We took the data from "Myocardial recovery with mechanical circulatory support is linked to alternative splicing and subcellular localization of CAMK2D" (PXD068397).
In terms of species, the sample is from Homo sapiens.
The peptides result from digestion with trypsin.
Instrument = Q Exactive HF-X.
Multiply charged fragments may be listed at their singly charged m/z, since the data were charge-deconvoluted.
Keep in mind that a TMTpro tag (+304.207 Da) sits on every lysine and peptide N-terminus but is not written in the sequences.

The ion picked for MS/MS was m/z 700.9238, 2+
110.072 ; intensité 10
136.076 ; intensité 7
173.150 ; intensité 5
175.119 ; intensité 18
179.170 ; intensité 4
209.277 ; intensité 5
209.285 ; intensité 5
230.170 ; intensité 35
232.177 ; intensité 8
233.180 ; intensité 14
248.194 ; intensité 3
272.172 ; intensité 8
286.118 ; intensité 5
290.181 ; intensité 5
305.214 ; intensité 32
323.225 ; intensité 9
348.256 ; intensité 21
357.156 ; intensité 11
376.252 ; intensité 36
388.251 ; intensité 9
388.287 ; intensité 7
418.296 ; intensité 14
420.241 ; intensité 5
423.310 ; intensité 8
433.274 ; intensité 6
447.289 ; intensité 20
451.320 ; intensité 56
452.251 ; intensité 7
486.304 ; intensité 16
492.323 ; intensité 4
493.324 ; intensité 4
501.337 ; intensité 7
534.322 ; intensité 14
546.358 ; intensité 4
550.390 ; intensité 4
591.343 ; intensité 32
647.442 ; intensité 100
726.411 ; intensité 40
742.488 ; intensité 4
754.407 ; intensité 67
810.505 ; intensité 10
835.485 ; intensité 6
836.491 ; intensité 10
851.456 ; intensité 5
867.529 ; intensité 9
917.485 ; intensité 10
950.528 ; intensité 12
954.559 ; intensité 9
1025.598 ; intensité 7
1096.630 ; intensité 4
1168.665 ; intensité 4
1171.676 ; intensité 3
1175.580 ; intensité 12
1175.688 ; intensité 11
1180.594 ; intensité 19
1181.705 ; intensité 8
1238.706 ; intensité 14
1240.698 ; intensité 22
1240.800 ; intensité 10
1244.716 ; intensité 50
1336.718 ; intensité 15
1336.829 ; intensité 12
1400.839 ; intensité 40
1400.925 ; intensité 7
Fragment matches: 451.320: y1 +K, 550.390: y2 +V, 647.442: y3 +P, 810.505: y4 +Y, 867.529: y5 +G, 954.559: y6 +S, 1025.598: y7 +A, 376.252: b1 +A, 447.289: b2 +A, 534.322: b3 +S, 591.343: b4 +G, 754.407: b5 +Y, 851.456: b6 +P, 950.528: b7 +V, 348.256: a1, 726.411: a5, 1400.839: prec, 136.076: immonium Y, 305.214: cleaved tag
Peptide: AASGYPVK, high
Error: +0.7 ppm | Bond coverage: 7 of 7 | Protein: Valine--tRNA ligase (VARS1, P26640) | Protein positions: 1223-1230 | Taxon: Homo sapiens | Residues the ladder does not order: none